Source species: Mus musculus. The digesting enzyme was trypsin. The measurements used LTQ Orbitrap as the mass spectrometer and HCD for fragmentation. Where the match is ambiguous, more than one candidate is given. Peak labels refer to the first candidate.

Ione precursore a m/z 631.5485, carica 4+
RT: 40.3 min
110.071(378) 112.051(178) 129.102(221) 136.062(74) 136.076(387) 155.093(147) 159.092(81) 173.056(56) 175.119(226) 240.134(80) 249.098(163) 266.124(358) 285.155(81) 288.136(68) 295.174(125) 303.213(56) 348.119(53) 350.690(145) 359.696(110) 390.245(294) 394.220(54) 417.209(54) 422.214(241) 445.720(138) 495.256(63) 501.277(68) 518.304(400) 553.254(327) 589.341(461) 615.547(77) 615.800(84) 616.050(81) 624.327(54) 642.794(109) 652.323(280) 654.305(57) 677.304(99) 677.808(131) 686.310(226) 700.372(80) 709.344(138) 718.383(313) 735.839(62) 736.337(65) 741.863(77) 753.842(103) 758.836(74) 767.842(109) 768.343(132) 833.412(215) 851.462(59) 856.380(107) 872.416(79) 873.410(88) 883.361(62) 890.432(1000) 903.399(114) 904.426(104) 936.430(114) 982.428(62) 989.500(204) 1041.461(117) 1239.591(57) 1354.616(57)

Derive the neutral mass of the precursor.
In daltons, 2522.165, from (m/z − 1.00728) × 4.

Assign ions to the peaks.
110.071 → H immonium
136.076 → Y immonium
173.056 → int(GD)
175.119 → y1
240.134 → y6+++
249.098 → b2-NH3
266.124 → b2
285.155 → int(QGV)
288.136 → int(GVM)
295.174 → y5++
303.213 → y2
350.690 → y6-H2O++
359.696 → y6++
390.245 → y3
394.220 → a4
417.209 → y7++
422.214 → b4
445.720 → y8++
495.256 → y9++
501.277 → y4-NH3
518.304 → y4
553.254 → b5
589.341 → y5
615.547 → parent-CH4SO++++
615.800 → parent-CH4SO++++ 13C
616.050 → parent-CH4SO++++ 13C2
624.327 → a6
642.794 → b12++
652.323 → b6
677.304 → b13-H2O++
677.808 → y12++
686.310 → b13++
700.372 → y6-H2O
709.344 → b7
718.383 → y6
741.863 → y13++
758.836 → b14-H2O++
767.842 → b14++
768.343 → b14++ 13C
833.412 → y7
856.380 → b8
872.416 → y8-H2O
873.410 → y8-NH3
890.432 → y8
903.399 → b17++
904.426 → y17-CH4SO++
936.430 → y17++
989.500 → y9
1041.461 → b10
1239.591 → y11
1354.616 → y12

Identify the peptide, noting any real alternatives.
1) HQGVMVGM[Oxidation]GQKDSYVGDEAQSKR [99%]

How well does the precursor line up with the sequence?
The calculated m/z comes out at 631.5483, for an error of +0.3 ppm.

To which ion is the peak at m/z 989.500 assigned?
What appears at m/z 989.500 is y9, namely the last 9 residues (VGDEAQSKR), charge 1+.

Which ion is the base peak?
The signal at m/z 890.432 is annotated y8: the last 8 residues (GDEAQSKR), charge 1+.